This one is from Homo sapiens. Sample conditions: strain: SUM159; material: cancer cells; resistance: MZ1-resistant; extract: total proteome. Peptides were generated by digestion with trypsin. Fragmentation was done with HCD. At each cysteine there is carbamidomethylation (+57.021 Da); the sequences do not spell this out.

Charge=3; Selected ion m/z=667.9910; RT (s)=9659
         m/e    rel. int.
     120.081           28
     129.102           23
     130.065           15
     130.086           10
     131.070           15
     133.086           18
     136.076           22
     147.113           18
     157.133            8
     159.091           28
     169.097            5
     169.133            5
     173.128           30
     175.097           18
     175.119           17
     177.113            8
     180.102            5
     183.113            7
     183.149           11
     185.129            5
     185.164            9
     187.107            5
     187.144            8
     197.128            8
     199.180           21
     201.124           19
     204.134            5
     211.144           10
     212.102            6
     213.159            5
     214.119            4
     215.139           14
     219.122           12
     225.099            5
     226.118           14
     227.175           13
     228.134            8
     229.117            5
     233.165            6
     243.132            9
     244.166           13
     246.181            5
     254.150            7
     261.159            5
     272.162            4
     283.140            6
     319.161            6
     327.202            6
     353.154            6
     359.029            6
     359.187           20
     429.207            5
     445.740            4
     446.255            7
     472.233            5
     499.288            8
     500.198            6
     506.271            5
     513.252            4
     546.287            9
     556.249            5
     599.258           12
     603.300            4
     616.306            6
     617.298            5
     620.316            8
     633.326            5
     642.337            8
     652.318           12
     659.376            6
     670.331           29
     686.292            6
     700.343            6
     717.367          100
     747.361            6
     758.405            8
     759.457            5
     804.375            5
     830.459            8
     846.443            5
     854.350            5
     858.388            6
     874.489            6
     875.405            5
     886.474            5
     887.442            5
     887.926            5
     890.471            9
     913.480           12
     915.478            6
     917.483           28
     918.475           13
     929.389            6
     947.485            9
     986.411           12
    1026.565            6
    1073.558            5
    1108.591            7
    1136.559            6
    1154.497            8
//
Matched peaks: y1 = 175.119 | y4 = 506.271 | y5 = 620.316 | y6 = 717.367 | y6++ = 359.187 | y7 = 830.459 | y8 = 917.483 | y10 = 1073.558 | b3 = 353.154 | b4 = 500.198 | b5 = 599.258 | b6 = 686.292 | b8 = 929.389 | b9 = 986.411 | y6-NH3 = 700.343 | b7-H2O = 854.350 | b11-H2O = 1154.497 | int(GGV) = 214.119 | F immonium = 120.081 | W immonium = 159.091
Candidate peptides:
1) [+43.0058]-HTAM[+15.9949]VSWGGVSIPNSPFR - likely
Observed mass: 2000.951 Da